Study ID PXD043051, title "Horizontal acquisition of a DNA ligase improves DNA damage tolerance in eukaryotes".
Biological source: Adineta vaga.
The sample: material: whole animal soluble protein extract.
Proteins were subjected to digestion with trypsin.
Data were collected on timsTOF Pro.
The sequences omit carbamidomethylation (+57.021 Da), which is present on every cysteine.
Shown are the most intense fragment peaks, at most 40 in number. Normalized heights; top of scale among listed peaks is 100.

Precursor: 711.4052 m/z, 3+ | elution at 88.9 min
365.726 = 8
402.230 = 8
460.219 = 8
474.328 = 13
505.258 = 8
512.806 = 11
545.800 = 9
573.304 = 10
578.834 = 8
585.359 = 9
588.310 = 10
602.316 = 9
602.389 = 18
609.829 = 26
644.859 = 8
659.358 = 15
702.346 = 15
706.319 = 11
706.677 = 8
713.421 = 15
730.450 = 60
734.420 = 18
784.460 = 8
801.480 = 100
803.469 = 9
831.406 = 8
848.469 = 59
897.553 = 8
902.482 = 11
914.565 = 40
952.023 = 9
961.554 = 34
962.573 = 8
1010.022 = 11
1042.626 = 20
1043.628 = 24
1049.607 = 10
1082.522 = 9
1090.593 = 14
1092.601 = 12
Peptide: FLKPTFNIEQLAQQLTLK - 0.99
Modified residues: none; Elemental formula: C100H162N24O27; Monoisotopic mass: 2131.2041 Da; Mass error: -4.9 ppm; Explained intensity: 74%; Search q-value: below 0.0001; Order not fixed by the main ion series: F1-F6, L15-K18
Fragment assignments:
y6 2+	365.726
internal PTFN	460.219
y4	474.328
y9-H2O 2+	512.806
b9 2+	545.800
internal PTFNI	573.304
y5-NH3	585.359
y5	602.389
b10 2+	609.829
internal PTFNIE	702.346
y6-NH3	713.421
y6	730.450
b6	734.420
y7-NH3	784.460
y7	801.480
b7	848.469
y8	914.565
b8	961.554
y9	1042.626
y9 iso1	1043.628
b9	1090.593